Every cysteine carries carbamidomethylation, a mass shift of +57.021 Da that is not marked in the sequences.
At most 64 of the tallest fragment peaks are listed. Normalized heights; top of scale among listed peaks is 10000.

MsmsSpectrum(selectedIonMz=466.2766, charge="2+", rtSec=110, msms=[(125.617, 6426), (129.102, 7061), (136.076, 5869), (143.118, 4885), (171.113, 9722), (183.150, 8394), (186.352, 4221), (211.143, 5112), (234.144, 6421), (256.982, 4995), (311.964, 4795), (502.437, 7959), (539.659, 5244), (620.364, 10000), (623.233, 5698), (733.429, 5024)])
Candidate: unknown

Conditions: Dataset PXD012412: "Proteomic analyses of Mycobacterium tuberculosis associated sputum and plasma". The study covers Mycobacterium tuberculosis and Homo sapiens. Sample conditions: extract: FASP tryptic digest. The digesting enzyme was trypsin. MS/MS on Q Exactive, fragmentation by HCD.